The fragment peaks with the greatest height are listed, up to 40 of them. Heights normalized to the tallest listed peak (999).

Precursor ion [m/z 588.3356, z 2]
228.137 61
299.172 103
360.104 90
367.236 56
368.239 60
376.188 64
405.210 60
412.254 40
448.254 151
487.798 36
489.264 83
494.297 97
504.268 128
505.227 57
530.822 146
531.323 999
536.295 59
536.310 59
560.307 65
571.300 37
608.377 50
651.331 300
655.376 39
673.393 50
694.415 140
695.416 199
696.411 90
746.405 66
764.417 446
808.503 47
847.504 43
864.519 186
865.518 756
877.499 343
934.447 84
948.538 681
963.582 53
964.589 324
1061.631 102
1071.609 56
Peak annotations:
y(4)	504.268
y(5)	651.331
y(6)	764.417
y(7)	877.499
y(8)	948.538
y(9)	1061.631
y(9)++	531.323
b(2)	228.137
b(3)	299.172
b(4)	412.254
y(6)-H2O	746.405
b(6)-NH3	655.376
int. LFD	376.188
int. FDLE	505.227
Suggested sequence: NLALLFDLEK
Match confidence: 0.99
Modifications: none
Molecular formula: C55H90N12O16
Calculated mass: 1174.6598 Da
Error: -2.7 ppm
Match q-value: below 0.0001
Measured neutral mass: 1174.657 Da
Order not shown by the fragments: D7-K10
Looks chimeric with: LPVGISLFSLK [z=2] - b(4) 367.236, y(4) 494.297, y(6) 694.415, y(8) 864.519, y(9) 963.582

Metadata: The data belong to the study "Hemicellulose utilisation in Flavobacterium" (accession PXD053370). Taxonomy: Flavobacterium sp. F52. Sample conditions: strain: DSM2064 (UW101); material: whole cells; medium: minimal A medium with xyloglucan. Enzyme: trypsin. The mass spectrometer used for acquisition was Orbitrap Fusion.